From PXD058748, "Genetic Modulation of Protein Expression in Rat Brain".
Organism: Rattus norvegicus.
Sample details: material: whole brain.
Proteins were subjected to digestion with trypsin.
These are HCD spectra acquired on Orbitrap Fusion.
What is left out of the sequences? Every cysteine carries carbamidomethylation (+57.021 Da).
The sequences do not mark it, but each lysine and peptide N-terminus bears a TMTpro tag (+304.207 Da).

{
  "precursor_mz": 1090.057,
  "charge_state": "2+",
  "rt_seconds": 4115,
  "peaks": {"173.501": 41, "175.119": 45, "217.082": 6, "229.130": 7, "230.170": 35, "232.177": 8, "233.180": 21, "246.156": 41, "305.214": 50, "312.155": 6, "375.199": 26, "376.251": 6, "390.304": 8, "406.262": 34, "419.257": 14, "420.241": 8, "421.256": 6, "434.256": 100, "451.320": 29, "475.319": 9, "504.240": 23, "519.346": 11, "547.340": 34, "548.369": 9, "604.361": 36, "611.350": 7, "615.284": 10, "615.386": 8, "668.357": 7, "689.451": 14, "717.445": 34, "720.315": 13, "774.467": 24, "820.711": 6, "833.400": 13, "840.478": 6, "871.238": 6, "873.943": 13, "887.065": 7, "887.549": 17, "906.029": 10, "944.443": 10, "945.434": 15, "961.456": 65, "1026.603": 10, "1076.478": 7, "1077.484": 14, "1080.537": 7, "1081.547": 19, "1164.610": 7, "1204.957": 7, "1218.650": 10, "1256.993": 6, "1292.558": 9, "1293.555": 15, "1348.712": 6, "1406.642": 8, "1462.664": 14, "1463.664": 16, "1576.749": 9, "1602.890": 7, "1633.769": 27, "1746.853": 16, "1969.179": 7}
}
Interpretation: ELGLGLSEDQISEEEAR (0.99)
Theoretical neutral mass: 2178.0977 Da
Species: Rattus norvegicus
Measured neutral mass: 2178.099 Da
Stretches of unproven order: S7-E8, S12-E13
Annotated peaks: 175.119 = y1, 246.156 = y2, 375.199 = y3, 504.240 = y4, 720.315 = y6, 833.400 = y7, 961.456 = y8, 1076.478 = y9, 1292.558 = y11, 1462.664 = y13, 434.256 = b1, 547.340 = b2, 604.361 = b3, 717.445 = b4, 774.467 = b5, 887.549 = b6, 1218.650 = b9, 229.130 = y2-NH3, 406.262 = a1, 519.346 = a2, 689.451 = a4, 1081.547 = parent-NH3++, 217.082 = internal-SE, 305.214 = intact tag, 1463.664 = y13 isotope